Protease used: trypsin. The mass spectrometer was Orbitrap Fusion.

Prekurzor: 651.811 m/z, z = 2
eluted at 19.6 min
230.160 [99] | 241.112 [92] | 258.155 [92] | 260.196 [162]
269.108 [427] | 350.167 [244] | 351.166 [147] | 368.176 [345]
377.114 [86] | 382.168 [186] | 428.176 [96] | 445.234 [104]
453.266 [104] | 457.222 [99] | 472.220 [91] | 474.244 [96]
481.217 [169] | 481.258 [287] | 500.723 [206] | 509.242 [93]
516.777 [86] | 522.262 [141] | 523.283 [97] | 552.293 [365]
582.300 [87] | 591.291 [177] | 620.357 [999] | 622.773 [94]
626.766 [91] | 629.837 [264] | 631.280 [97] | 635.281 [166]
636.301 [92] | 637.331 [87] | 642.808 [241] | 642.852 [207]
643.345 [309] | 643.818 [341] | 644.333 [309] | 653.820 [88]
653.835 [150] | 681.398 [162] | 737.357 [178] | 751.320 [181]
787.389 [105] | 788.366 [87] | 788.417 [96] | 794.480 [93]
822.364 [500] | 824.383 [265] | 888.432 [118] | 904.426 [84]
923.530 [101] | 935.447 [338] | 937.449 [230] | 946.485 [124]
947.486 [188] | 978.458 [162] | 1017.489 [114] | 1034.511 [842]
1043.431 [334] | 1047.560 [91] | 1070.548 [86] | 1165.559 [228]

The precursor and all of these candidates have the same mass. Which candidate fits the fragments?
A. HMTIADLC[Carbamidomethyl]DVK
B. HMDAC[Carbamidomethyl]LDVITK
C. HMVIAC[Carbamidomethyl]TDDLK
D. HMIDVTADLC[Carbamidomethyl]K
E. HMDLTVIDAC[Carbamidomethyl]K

Candidate C. A count of matched b and y ions gives 3 for A, 3 for B, 12 for C, 3 for D and 3 for E.

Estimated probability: 99%
Labelled peaks: 1034.511: y9 | 822.364: y7 | 269.108: b2 | 552.293: b5 | 368.176: b3 | 935.447: y8 | 1043.431: b9 | 481.258: b4 | 350.167: b3-18 | 642.808: precursor-18(2+) | 1165.559: y10 | 751.320: y6 | 591.291: y5 | 260.196: y2 | 1017.489: y9-17 | 453.266: a4 | 509.242: y9-17(2+) | 241.112: a2 | 377.114: int C[Carbamidomethyl]TD